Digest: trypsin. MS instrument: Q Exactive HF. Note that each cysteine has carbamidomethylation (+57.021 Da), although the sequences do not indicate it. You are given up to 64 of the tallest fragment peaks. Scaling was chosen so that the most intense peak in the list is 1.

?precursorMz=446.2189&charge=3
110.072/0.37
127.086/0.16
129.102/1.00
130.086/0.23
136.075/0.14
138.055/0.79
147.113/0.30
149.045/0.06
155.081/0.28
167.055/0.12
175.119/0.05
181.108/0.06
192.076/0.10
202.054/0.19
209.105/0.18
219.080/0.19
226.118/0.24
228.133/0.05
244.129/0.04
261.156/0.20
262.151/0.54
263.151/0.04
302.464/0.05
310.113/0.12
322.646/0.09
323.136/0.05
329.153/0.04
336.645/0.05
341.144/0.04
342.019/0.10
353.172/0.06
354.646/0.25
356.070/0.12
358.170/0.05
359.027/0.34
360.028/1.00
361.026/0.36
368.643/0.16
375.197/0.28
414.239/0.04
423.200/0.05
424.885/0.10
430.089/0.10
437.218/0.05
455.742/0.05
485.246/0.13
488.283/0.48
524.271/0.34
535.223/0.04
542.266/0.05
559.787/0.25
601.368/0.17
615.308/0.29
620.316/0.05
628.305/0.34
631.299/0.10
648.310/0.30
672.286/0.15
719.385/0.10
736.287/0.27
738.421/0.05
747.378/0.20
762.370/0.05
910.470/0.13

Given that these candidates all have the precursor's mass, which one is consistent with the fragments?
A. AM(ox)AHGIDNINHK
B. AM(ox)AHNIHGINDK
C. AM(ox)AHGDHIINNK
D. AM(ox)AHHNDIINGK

Option C.

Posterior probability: 0.99
Explained peaks:
y1-H2O: 129.10
y4: 488.28
imm H: 110.07
y9^2+: 524.27
y1: 147.11
y3: 375.20
b2-CH4SO: 155.08
b7: 736.29
y10^2+: 559.79
b3-CH4SO: 226.12
y1-NH3: 130.09
y2: 261.16
b2: 219.08
y5: 601.37
b7^2+: 368.64
b7-CH4SO: 672.29
y8: 910.47
int(HGD): 310.11
prec-CH4SO^3+: 424.89
y3-NH3: 358.17
int(GDHI): 423.20
y8^2+: 455.74
y6: 738.42
y2-NH3: 244.13
b6-CH4SO: 535.22